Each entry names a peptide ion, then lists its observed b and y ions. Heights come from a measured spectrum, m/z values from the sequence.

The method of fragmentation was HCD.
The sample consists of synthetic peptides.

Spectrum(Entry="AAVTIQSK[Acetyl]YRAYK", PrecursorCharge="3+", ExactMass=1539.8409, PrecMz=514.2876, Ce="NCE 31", mass_to_charge=np.array([143.0815, 147.1128, 242.1499, 310.1761, 343.1976, 381.2133, 435.7452, 479.2613, 537.3143, 543.2905, 599.8326, 650.3564, 699.8906, 700.3777, 735.4092, 870.4832, 957.5153, 1085.5739, 1198.6578]), rel_int=np.array([21, 10, 13, 5, 7, 2, 2, 13, 6, 41, 50, 100, 53, 26, 14, 8, 39, 34, 4]), ion=["b(2)", "y(1)", "b(3)", "y(2)", "b(4)", "y(3)", "y(6)++", "y(7)++", "y(4)", "y(8)++", "y(9)++", "y(10)++", "y(11)++", "y(5)", "y(12)++", "y(6)", "y(7)", "y(8)", "y(9)"])

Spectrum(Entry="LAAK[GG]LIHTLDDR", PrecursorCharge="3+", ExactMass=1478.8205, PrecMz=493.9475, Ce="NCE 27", mass_to_charge=np.array([175.1190, 185.1284, 256.1656, 290.1459, 378.6854, 405.1729, 431.2689, 435.2274, 491.7694, 498.3035, 518.2569, 595.8482, 611.3875, 612.8384, 619.3046, 648.3569, 683.8755, 724.4716, 756.3635, 869.4476, 982.5316]), rel_int=np.array([7, 23, 2, 23, 8, 2, 2, 2, 6, 4, 5, 3, 5, 21, 14, 100, 74, 2, 14, 6, 6]), ion=["y(1)", "b(2)", "b(3)", "y(2)", "y(6)++", "y(3)", "b(7)++", "y(7)++", "y(8)++", "b(4)", "y(4)", "b(10)++", "b(5)", "y(9)++", "y(5)", "y(10)++", "y(11)++", "b(6)", "y(6)", "y(7)", "y(8)"])

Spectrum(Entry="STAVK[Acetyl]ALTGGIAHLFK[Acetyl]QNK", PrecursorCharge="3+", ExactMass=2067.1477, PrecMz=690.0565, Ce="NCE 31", mass_to_charge=np.array([147.1128, 189.0870, 260.1241, 261.1557, 359.1925, 389.2143, 478.7693, 514.2878, 529.2980, 559.3198, 570.8298, 599.3406, 600.3351, 627.8513, 678.3751, 706.3882, 734.9172, 770.4357, 819.4723, 855.4885, 905.0227, 940.5413, 956.5312, 1027.5684, 1140.6523, 1197.6738, 1254.6953, 1355.7430, 1468.8270, 1539.8641]), rel_int=np.array([5, 11, 22, 10, 10, 5, 7, 6, 4, 11, 1, 6, 2, 21, 46, 20, 54, 100, 17, 86, 26, 20, 18, 19, 3, 5, 15, 16, 6, 5]), ion=["y(1)", "b(2)", "b(3)", "y(2)", "b(4)", "y(3)", "y(7)++", "y(8)++", "b(5)", "y(4)", "y(9)++", "y(10)++", "b(6)", "y(11)++", "y(12)++", "y(5)", "y(13)++", "y(14)++", "y(6)", "y(15)++", "y(16)++", "y(17)++", "y(7)", "y(8)", "y(9)", "y(10)", "y(11)", "y(12)", "y(13)", "y(14)"])

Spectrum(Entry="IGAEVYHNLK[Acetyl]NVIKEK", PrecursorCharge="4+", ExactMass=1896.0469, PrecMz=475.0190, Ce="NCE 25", mass_to_charge=np.array([147.1128, 171.1128, 276.1554, 404.2504, 450.7793, 476.6050, 507.3213, 509.6278, 517.3344, 552.6420, 564.3428, 576.3210, 584.3115, 595.3282, 616.4028, 632.8723, 641.3329, 714.4039, 730.4457, 763.9381, 828.4594, 884.4261, 900.5513]), rel_int=np.array([1, 5, 1, 3, 1, 1, 1, 3, 7, 8, 3, 21, 2, 100, 2, 6, 2, 16, 7, 16, 14, 1, 1]), ion=["y(1)", "b(2)", "y(2)", "y(3)", "y(7)++", "y(11)+++", "y(8)++", "y(12)+++", "y(4)", "y(13)+++", "y(9)++", "y(14)+++", "b(10)++", "y(15)+++", "y(5)", "y(10)++", "b(11)++", "y(11)++", "y(6)", "y(12)++", "y(13)++", "b(8)", "y(7)"])

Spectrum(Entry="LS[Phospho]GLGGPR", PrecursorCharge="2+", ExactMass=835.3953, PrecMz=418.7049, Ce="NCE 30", mass_to_charge=np.array([175.1190, 250.1530, 272.1717, 281.0897, 329.1932, 338.1112, 386.2146, 499.2987, 556.3202, 723.3185]), rel_int=np.array([8, 4, 5, 8, 13, 2, 100, 18, 46, 16]), ion=["y(1)", "y(5)++", "y(2)", "b(2)", "y(3)", "b(3)", "y(4)", "y(5)", "y(6)", "y(7)"])

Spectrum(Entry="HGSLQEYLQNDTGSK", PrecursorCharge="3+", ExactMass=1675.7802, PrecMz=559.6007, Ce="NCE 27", mass_to_charge=np.array([147.1128, 195.0876, 234.1448, 262.1348, 282.1197, 291.1663, 326.6561, 375.1748, 392.2140, 395.2037, 408.1878, 431.7169, 464.7298, 507.2409, 513.2485, 523.2623, 621.2839, 652.3049, 749.3424, 815.3682, 862.4265, 928.4523, 1025.4899, 1056.5109, 1154.5323]), rel_int=np.array([6, 2, 2, 12, 2, 7, 20, 8, 12, 17, 16, 12, 4, 10, 5, 26, 46, 100, 67, 53, 36, 9, 8, 1, 3]), ion=["y(1)", "b(2)", "y(2)", "b(5)++", "b(3)", "y(3)", "b(6)++", "y(7)++", "y(4)", "b(4)", "b(7)++", "y(8)++", "b(8)++", "y(5)", "y(9)++", "b(5)", "y(6)", "b(6)", "y(7)", "b(7)", "y(8)", "b(8)", "y(9)", "b(9)", "y(10)"])

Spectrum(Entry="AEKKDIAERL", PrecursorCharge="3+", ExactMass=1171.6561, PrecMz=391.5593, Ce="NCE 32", mass_to_charge=np.array([132.1019, 201.0870, 286.6556, 288.2030, 417.2456, 422.7480, 486.7955, 488.2827, 551.3168, 572.3038, 601.3668, 716.3937, 844.4887]), rel_int=np.array([10, 11, 12, 11, 28, 6, 13, 100, 7, 13, 34, 39, 27]), ion=["y(1)", "b(2)", "b(5)++", "y(2)", "y(3)", "y(7)++", "y(8)++", "y(4)", "y(9)++", "b(5)", "y(5)", "y(6)", "y(7)"])